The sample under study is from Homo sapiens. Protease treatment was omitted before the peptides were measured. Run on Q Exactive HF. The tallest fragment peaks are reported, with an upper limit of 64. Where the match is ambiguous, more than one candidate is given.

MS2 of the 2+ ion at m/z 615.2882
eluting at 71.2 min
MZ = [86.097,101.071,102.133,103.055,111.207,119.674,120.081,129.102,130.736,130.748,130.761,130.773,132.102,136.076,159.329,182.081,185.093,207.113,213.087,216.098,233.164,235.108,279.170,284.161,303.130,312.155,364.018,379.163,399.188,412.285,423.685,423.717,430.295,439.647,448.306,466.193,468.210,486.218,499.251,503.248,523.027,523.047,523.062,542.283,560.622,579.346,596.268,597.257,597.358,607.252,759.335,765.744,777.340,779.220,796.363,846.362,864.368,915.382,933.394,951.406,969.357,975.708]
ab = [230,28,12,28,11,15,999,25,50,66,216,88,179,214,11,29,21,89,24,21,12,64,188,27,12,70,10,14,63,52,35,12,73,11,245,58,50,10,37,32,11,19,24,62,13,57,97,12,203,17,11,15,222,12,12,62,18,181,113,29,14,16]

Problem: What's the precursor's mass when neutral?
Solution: A neutral mass of 1228.562 Da follows from (m/z − 1.00728) × 2.

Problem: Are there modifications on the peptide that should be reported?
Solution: Nope.

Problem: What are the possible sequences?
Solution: DPVSSQYSSFL
Confidence: high, 99%

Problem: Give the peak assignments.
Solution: 132.102 -> y1; 279.170 -> y2; 213.087 -> b2; 312.155 -> b3; 399.188 -> b4; 486.218 -> b5; 777.340 -> b7; 864.368 -> b8; 951.406 -> b9; 468.210 -> b5-H2O; 596.268 -> b6-H2O; 597.257 -> b6-NH3; 759.335 -> b7-H2O; 846.362 -> b8-H2O; 933.394 -> b9-H2O; 185.093 -> a2; 284.161 -> a3; 207.113 -> SF-CO internal; 216.098 -> SQ internal; 235.108 -> SF internal; 303.130 -> SSQ internal; 379.163 -> SQY internal; 466.193 -> SSQY internal; 499.251 -> PVSSQ internal; 86.097 -> imm L/I; 101.071 -> imm Q; 120.081 -> imm F; 136.076 -> imm Y

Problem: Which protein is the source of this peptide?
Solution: Protein AF1q (MLLT11, Q13015), residues 3 to 13.

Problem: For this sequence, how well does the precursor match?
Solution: By calculation the m/z is 615.2879, which means an error of +0.5 ppm.